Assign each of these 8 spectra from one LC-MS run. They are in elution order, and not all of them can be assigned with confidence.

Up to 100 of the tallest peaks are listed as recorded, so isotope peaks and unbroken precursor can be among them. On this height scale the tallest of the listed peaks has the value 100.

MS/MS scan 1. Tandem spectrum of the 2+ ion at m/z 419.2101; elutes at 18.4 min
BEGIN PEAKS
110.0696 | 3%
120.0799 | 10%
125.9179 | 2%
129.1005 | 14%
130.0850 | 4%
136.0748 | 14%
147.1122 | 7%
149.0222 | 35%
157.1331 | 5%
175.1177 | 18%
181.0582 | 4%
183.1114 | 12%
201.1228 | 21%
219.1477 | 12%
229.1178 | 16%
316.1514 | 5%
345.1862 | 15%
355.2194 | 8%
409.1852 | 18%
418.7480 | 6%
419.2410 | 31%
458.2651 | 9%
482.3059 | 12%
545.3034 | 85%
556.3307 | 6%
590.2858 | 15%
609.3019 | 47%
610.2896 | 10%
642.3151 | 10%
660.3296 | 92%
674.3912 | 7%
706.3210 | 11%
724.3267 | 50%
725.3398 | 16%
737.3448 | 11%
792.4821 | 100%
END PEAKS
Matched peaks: y1 = 175.1177; y3 = 409.1852; y5 = 609.3019; y6 = 724.3267; b2 = 229.1178; b3 = 316.1514; y3-CH4SO = 345.1862; y5-CH4SO = 545.3034; y6-CH4SO = 660.3296; y6-H2O = 706.3210; a2 = 201.1228
Leading candidate: IDSLSM[+15.9949]R, probability 98%
Calculated monoisotopic mass: 836.4062 Da

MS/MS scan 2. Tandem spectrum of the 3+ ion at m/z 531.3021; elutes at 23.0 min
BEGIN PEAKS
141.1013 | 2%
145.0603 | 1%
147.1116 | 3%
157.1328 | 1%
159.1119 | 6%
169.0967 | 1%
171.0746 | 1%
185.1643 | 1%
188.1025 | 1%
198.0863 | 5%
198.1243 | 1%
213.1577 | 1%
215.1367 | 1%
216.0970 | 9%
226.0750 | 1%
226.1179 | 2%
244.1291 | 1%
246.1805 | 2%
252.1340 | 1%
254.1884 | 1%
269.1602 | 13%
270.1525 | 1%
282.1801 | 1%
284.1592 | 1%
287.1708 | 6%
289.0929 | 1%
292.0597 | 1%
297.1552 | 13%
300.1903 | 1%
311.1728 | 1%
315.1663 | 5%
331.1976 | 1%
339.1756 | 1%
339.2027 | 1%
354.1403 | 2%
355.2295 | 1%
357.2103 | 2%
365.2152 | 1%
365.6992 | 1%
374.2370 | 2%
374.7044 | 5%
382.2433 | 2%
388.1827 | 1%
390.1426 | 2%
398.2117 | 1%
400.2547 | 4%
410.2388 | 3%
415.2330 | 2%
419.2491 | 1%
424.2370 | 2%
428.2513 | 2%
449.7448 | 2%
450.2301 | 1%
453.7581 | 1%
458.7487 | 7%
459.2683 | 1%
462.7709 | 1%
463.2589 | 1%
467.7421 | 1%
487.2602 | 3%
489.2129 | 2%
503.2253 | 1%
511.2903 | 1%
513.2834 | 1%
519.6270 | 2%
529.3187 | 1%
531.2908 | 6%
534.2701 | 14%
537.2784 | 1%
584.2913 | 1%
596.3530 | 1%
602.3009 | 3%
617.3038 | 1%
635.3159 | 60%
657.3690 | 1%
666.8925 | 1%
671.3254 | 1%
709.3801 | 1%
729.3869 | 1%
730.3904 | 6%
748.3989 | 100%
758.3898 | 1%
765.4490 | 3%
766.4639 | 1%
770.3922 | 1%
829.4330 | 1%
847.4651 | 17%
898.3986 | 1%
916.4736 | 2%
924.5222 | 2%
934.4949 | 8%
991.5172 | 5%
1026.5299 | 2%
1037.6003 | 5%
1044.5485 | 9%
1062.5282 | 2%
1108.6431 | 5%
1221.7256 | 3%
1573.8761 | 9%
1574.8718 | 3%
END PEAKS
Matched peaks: y1 = 147.1116; y3 = 331.1976; y5 = 596.3530; y7 = 766.4639; y8++ = 419.2491; y9 = 924.5222; y9++ = 462.7709; y10 = 1037.6003; y11 = 1108.6431; y12 = 1221.7256; y8-H2O++ = 410.2388; y9-H2O++ = 453.7581; y13-NH3++ = 666.8925; b3-NH3 = 354.1403; b5-H2O = 537.2784
Leading candidate: QNQLALSAGLHKPSK, probability 90%
Calculated monoisotopic mass: 1590.8842 Da
Probably mixed in: AGSVLTC[+57.0215]QVK, charge 2, m/z 531.78; its peaks: b3 = 216.0970; y2 = 246.1805; b4 = 315.1663; y3 = 374.2370; b5 = 428.2513; y4 = 534.2701; y5 = 635.3159; y6 = 748.3989; y7 = 847.4651; y8 = 934.4949; y9 = 991.5172

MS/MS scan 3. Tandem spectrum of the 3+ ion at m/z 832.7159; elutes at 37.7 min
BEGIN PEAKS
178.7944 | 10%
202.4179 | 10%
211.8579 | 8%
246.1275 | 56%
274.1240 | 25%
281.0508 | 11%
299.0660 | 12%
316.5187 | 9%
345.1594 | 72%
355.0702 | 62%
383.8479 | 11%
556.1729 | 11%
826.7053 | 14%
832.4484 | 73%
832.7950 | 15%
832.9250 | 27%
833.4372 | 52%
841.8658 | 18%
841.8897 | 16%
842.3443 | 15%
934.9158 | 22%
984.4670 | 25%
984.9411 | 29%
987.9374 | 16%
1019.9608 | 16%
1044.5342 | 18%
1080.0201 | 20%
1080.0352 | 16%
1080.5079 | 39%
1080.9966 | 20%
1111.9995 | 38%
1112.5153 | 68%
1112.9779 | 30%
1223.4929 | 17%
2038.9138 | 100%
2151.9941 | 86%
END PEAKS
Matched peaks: y11 = 1223.4929; y15++ = 841.8658; y17++ = 934.9158; y19 = 2038.9138; y19++ = 1019.9608; y20 = 2151.9941; y21++ = 1111.9995; b2 = 274.1240; b3 = 345.1594; y21-CH4SO++ = 1080.0201; a2 = 246.1275; precursor-H2O+++ = 826.7053
Leading candidate: C[+57.0215]LALAVADSPM[+15.9949]KPDEM[+15.9949]DLGDSTK, probability 90%
Calculated monoisotopic mass: 2495.1230 Da

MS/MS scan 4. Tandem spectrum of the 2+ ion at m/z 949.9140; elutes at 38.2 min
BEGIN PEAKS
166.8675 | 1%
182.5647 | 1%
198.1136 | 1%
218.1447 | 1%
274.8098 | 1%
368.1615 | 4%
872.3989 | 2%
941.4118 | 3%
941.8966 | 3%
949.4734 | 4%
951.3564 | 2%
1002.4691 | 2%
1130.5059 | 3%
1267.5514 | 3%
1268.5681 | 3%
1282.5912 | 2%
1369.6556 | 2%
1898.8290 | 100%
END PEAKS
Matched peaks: y6 = 872.3989; y8 = 1130.5059; y9 = 1267.5514; b3 = 368.1615; precursor-NH3++ = 941.4118; precursor = 1898.8290
Leading candidate: [-17.0265]-QQQYTHEEYLEYER, probability 90%
Calculated monoisotopic mass: 1897.8119 Da

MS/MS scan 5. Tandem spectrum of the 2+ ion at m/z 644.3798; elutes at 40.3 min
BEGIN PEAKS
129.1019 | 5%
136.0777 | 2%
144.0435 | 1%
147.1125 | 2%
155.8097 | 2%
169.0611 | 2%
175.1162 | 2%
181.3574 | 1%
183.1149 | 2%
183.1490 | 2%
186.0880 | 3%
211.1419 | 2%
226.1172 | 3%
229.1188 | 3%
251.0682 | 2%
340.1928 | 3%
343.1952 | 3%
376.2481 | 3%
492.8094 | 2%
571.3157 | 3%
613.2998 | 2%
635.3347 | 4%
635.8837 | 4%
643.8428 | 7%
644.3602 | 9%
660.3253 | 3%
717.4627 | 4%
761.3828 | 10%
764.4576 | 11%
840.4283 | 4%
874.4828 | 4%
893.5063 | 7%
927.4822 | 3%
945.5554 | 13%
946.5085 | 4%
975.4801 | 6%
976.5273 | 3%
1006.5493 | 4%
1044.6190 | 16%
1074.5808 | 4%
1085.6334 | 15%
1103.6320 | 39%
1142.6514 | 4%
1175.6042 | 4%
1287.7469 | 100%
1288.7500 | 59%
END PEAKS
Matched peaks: y1 = 147.1125; y7 = 717.4627; y9 = 945.5554; y10 = 1044.6190; b3 = 343.1952; b5 = 571.3157; y1-H2O = 129.1019; b2-H2O = 226.1172; precursor = 1287.7469; precursor isotope = 1288.7500
Leading candidate: DKVDIGSVIITK, probability 90%
Calculated monoisotopic mass: 1286.7446 Da

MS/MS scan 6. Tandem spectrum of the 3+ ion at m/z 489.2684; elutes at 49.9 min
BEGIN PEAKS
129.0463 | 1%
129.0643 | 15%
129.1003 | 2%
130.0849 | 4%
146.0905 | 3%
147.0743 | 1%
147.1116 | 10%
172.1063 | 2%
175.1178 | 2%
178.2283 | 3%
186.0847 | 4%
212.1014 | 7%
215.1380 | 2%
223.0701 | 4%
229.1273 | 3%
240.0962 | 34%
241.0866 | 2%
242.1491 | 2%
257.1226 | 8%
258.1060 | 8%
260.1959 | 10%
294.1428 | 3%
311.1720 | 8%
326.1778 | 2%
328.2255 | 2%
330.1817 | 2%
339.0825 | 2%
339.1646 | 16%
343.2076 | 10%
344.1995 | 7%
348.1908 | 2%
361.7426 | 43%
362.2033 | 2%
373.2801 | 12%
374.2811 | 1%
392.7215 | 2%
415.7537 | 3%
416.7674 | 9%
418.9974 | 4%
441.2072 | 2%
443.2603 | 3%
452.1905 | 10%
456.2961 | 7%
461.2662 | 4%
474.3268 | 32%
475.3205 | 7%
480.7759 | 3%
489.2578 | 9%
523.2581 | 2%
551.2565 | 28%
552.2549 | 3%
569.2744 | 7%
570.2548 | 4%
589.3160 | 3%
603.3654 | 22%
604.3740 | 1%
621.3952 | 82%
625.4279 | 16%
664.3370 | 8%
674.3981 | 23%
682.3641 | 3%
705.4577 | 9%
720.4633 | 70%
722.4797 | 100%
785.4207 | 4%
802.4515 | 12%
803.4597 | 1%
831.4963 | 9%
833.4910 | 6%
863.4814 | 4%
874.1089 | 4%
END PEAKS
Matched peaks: y1 = 175.1178; y3 = 343.2076; y3++ = 172.1063; y4 = 456.2961; y5 = 603.3654; y6 = 674.3981; y7 = 802.4515; b4 = 452.1905; b5 = 551.2565; b6 = 664.3370; y2-NH3 = 229.1273; y3-NH3 = 326.1778; y7-NH3 = 785.4207; a5 = 523.2581; b5 isotope = 552.2549; y5 isotope = 604.3740; y7 isotope = 803.4597
Leading candidate: HDQAVIQAFLPAR, probability 99%
Calculated monoisotopic mass: 1464.7837 Da
Probably mixed in: EQVFTLIK, charge 2, m/z 489.29; its peaks: y1 = 147.1116; b2 = 258.1060; y2 = 260.1959; y3 = 373.2801; y4 = 474.3268; y5 = 621.3952; y6 = 720.4633

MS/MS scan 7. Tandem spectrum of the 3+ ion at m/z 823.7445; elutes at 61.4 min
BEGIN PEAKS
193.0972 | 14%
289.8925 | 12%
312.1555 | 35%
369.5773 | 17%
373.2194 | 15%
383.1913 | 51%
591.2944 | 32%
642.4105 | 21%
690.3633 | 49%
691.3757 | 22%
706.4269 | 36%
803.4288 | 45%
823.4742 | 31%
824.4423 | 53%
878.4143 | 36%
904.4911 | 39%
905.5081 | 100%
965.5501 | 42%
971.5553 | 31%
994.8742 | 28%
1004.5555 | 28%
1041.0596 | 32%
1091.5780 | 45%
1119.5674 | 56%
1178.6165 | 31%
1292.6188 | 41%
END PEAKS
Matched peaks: y6 = 706.4269; y8 = 905.5081; y10 = 1091.5780; y11 = 1178.6165; b9 = 878.4143; a2 = 193.0972
Leading candidate: GYDSTGIAIDALNSGEAQSIM[+15.9949]LVK, probability 60%

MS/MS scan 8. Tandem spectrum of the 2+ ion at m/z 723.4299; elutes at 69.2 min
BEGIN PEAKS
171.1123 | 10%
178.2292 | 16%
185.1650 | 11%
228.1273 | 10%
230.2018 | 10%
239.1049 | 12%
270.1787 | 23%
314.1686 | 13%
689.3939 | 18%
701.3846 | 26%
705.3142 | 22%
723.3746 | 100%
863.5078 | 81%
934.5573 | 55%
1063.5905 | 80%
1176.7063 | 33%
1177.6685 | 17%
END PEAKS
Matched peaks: y7 = 863.5078; y8 = 934.5573; y9 = 1063.5905; b2 = 171.1123; b3 = 270.1787; int. LEA = 314.1686
Leading candidate: LGVLEAPAFIFLR, probability 90%
Calculated monoisotopic mass: 1444.8442 Da

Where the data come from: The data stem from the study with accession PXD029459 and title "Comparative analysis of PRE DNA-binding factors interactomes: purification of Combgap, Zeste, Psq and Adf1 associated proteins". Species: Drosophila melanogaster. Conditions of this sample: strain: S2 cells; material: nuclear extract; extract: immunoprecipitation eluate. Enzymatic digestion was performed using trypsin. The mass spectrometer was Orbitrap Fusion Lumos.